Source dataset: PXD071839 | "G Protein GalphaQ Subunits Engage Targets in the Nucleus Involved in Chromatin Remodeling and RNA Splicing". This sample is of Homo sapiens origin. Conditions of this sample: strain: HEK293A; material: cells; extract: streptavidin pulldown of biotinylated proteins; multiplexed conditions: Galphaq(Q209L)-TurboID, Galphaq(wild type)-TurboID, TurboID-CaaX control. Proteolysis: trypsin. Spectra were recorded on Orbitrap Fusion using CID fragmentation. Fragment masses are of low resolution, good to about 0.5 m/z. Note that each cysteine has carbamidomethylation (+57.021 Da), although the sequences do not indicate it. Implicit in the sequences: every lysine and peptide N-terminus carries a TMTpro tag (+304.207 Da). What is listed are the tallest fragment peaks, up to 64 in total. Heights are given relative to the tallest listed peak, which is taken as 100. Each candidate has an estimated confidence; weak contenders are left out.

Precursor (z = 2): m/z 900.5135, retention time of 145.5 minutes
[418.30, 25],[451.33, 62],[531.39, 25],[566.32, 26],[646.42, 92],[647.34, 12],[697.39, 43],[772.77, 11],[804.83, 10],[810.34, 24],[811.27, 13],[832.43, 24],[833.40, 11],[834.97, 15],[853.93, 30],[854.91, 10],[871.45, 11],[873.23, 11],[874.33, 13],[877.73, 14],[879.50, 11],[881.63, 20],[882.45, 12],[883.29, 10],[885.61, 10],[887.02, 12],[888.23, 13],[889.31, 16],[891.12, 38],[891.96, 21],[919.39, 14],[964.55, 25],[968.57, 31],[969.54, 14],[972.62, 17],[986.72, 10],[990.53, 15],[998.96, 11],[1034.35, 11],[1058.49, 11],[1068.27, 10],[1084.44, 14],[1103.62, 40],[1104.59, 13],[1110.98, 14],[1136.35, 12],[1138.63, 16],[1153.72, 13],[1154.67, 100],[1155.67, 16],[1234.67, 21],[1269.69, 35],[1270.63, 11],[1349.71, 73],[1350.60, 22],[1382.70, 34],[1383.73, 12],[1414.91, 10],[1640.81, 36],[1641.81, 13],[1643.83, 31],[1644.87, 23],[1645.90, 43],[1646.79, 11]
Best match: LIDWSALMDK [near certain]
PTMs: only the fixed ones
Elemental formula: C70[13C]14H136N14[15N]4O22S
Theoretical neutral mass: 1799.0148 Da
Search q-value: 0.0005
Neutral mass: 1799.012 Da
Residues the ladder does not order: none
Labelled peaks: b1+ = 418.30, y1+ = 451.33, b2+ = 531.39, y2+ = 566.32, b3+ = 646.42, b3+ 13C = 647.34, y3+ = 697.39, y4+ = 810.34, y4+ 13C = 811.27, b4+ = 832.43, b4+ 13C = 833.40, y5+ = 881.63, y5+ 13C = 882.45, precursor-H2O++ = 891.12, b5+ = 919.39, y6+ = 968.57, y6+ 13C = 969.54, b6-H2O+ = 972.62, b6+ = 990.53, b7+ = 1103.62, b7+ 13C = 1104.59, y7+ = 1154.67, y7+ 13C = 1155.67, b8+ = 1234.67, y8+ = 1269.69, y8+ 13C = 1270.63, b9+ = 1349.71, b9+ 13C = 1350.60, y9+ = 1382.70, y9+ 13C = 1383.73